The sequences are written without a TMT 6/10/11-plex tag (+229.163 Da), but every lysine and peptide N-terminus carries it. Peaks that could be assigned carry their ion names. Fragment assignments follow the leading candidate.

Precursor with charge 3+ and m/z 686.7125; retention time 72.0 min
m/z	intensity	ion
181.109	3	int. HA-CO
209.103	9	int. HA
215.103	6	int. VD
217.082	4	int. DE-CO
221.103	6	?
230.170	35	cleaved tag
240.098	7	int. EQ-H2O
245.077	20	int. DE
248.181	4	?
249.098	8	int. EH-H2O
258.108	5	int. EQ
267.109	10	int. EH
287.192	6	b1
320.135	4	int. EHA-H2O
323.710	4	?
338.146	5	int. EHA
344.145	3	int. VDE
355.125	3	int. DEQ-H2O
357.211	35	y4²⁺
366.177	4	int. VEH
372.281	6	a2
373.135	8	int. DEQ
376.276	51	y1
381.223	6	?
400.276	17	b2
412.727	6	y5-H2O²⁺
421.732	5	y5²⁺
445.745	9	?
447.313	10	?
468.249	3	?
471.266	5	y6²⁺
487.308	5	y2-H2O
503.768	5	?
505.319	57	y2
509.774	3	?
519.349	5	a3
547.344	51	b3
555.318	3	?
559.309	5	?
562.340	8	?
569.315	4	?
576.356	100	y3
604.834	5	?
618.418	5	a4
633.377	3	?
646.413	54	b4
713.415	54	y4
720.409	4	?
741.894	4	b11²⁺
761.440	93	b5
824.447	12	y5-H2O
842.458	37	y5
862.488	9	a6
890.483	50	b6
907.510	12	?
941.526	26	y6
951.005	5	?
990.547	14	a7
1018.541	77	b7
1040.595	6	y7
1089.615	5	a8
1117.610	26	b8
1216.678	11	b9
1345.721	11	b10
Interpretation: GLFVDEQVVEHAEK, 0.99
Calculated monoisotopic mass: 2057.1199 Da
Explained intensity: 91%
Precursor neutral mass: 2057.116 Da
Residues whose order the peaks leave open: none

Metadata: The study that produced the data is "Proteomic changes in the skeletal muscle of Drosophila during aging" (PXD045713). Sampled organism(s): Drosophila melanogaster. Sample details: run type: fraction series; strain: w1118; material: thorax (skeletal muscle), male; mixed conditions: age 1 week and 8 weeks; fraction: 14. Peptides were generated by digestion with trypsin. Tandem mass spectra were obtained on Orbitrap Fusion by means of HCD fragmentation.